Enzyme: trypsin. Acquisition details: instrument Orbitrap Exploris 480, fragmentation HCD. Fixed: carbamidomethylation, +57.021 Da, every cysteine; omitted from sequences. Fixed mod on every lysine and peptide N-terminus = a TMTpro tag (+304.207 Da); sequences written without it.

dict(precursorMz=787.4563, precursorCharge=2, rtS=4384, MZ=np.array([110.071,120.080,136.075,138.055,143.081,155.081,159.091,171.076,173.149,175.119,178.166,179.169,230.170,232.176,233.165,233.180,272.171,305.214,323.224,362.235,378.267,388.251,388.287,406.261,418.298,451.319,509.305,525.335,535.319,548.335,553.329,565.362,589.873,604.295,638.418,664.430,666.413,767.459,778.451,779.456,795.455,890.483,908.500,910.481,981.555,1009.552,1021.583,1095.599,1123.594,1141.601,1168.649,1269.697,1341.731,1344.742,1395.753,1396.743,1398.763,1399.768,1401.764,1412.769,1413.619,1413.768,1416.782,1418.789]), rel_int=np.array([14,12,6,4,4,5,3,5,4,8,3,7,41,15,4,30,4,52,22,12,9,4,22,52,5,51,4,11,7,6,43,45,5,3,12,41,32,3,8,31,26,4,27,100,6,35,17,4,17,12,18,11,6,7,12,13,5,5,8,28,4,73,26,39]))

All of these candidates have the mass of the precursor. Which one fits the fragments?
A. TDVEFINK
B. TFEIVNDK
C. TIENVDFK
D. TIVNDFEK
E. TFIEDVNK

Best fit: E

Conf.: 0.99
Fragment assignments: 120.080 is immonium F, 305.214 is intact tag, 378.267 is a1, 406.261 is b1, 451.319 is y1, 525.335 is a2, 535.319 is b2-H2O, 548.335 is y2-NH3, 553.329 is b2, 565.362 is y2, 638.418 is a3, 664.430 is y3, 666.413 is b3, 767.459 is a4, 778.451 is precursor-H2O^2+, 779.456 is y4, 795.455 is b4, 890.483 is y5-H2O, 908.500 is y5, 910.481 is b5, 981.555 is a6, 1009.552 is b6, 1021.583 is y6, 1095.599 is a7, 1123.594 is b7, 1168.649 is y7